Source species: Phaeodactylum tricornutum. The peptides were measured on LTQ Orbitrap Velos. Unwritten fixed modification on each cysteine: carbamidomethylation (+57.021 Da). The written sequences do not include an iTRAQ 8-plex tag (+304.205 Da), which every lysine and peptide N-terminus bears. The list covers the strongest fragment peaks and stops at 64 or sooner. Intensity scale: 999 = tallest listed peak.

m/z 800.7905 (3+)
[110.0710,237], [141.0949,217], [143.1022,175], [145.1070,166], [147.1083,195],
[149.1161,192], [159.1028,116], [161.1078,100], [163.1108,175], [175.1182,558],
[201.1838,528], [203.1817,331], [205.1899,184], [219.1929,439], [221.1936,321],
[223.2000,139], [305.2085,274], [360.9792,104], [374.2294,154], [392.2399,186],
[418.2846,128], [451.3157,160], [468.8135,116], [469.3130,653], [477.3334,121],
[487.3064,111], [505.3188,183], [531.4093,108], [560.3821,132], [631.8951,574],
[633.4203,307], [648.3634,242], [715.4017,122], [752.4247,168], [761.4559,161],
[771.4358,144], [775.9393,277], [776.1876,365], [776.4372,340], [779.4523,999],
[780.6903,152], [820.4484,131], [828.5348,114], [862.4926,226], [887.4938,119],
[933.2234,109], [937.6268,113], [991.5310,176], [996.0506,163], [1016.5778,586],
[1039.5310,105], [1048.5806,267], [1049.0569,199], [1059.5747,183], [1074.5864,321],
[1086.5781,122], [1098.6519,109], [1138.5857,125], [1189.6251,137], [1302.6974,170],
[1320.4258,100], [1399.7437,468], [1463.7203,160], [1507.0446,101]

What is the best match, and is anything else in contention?
1. SLKPLDM[+15.9949]ETITTSLAR: 99%

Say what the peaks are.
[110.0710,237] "unknown", [141.0949,217] "unknown", [143.1022,175] "unknown", [145.1070,166] "unknown", [147.1083,195] "unknown",
[149.1161,192] "unknown", [159.1028,116] "unknown", [161.1078,100] "unknown", [163.1108,175] "unknown", [175.1182,558] "y1",
[201.1838,528] "unknown", [203.1817,331] "unknown", [205.1899,184] "unknown", [219.1929,439] "unknown", [221.1936,321] "unknown",
[223.2000,139] "unknown", [305.2085,274] "cleaved tag", [360.9792,104] "unknown", [374.2294,154] "unknown", [392.2399,186] "b1",
[418.2846,128] "unknown", [451.3157,160] "unknown", [468.8135,116] "unknown", [469.3130,653] "b3^2", [477.3334,121] "a2",
[487.3064,111] "b2-H2O", [505.3188,183] "b2", [531.4093,108] "unknown", [560.3821,132] "unknown", [631.8951,574] "b6^2",
[633.4203,307] "unknown", [648.3634,242] "y6", [715.4017,122] "unknown", [752.4247,168] "unknown", [761.4559,161] "y7",
[771.4358,144] "unknown", [775.9393,277] "unknown", [776.1876,365] "unknown", [776.4372,340] "unknown", [779.4523,999] "parent-CH4SO^3",
[780.6903,152] "unknown", [820.4484,131] "b9^2", [828.5348,114] "unknown", [862.4926,226] "y8", [887.4938,119] "unknown",
[933.2234,109] "unknown", [937.6268,113] "b3", [991.5310,176] "y9", [996.0506,163] "y15-H2O^2", [1016.5778,586] "unknown",
[1039.5310,105] "unknown", [1048.5806,267] "unknown", [1049.0569,199] "unknown", [1059.5747,183] "unknown", [1074.5864,321] "unknown",
[1086.5781,122] "unknown", [1098.6519,109] "unknown", [1138.5857,125] "y10", [1189.6251,137] "unknown", [1302.6974,170] "y12-CH4SO",
[1320.4258,100] "unknown", [1399.7437,468] "y13-CH4SO", [1463.7203,160] "y13", [1507.0446,101] "unknown"

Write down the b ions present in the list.
b1, b2, b3, b6 and b9.

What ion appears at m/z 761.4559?
m/z 761.4559 corresponds to y7, i.e. the last 7 residues (ITTSLAR), charge 1+.